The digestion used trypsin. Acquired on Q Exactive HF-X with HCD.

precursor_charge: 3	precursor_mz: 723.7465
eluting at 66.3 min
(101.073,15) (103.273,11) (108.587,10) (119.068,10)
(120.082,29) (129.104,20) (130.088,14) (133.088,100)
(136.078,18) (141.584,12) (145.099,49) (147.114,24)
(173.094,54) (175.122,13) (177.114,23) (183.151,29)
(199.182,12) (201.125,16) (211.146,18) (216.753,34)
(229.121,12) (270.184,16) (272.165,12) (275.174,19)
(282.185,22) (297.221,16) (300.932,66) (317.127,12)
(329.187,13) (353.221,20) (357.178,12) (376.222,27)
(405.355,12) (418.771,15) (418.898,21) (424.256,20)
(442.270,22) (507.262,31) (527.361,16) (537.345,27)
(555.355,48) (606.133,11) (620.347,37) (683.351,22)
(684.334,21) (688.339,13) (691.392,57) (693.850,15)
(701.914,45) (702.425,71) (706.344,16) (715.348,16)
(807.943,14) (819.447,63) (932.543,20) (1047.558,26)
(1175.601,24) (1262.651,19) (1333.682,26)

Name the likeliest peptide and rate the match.
TAVGLLPIAASGADIQALMTGAK (99%)

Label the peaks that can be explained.
imm(Q) 101.073
y1-H2O 129.104
y1-NH3 130.088
a2 145.099
y1 147.114
b2 173.094
int LP-CO 183.151
y2-NH3 201.125
int LP 211.146
int DI 229.121
int VGL 270.184
b3 272.165
y3 275.174
int PIA 282.185
b4 329.187
int PIAA 353.221
int DIQ 357.178
y4 376.222
b5-H2O 424.256
b5 442.270
y5 507.262
a6 527.361
b6-H2O 537.345
b6 555.355
y6 620.347
y7 691.392
y17++ 807.943
y8 819.447
y9 932.543
y10 1047.558
y13 1262.651
y14 1333.682

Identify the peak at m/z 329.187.
Assignment for m/z 329.187: b4, i.e. the first 4 residues (TAVG), charge 1+.

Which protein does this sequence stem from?
Glucose-6-phosphate isomerase (pgi, A0AB35FY63, Leuconostoc gelidum), residues 212 to 234 (shared; other genes: 1).